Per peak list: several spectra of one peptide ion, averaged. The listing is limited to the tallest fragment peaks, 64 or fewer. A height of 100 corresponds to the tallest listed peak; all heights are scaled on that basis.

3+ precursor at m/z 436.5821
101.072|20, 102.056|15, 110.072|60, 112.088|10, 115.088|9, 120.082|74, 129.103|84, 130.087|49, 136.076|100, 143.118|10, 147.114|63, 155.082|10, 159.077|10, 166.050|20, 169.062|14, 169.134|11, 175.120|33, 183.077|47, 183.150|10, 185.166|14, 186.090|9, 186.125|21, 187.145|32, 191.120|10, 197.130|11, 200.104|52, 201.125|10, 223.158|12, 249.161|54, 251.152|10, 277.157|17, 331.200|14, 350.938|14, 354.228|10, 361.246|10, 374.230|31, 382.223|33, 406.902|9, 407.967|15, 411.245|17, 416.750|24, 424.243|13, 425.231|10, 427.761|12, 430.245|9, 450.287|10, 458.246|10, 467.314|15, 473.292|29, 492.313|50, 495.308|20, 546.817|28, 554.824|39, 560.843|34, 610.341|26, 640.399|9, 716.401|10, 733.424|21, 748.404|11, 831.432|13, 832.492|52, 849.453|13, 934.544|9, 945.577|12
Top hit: AQYIVTRDTIK
ID confidence: 99%
Order taken from the database: A1-Q2, I4-V5, T6-D8, T9-I10
Annotated peaks:
Y immonium 136.076
y1-H2O 129.103
y1 147.114
b2 200.104
y1-NH3 130.087
b2-NH3 183.077
y9(2+) 554.824
y8(2+) 473.292
y10-NH3(2+) 610.341
y6 733.424
Q immonium 101.072
y8 945.577
b4-H2O 458.246
R-NH3 immonium 112.088
y3 361.246
y6-NH3 716.401

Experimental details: The sample was prepared from Escherichia coli. Ions fragmented via HCD.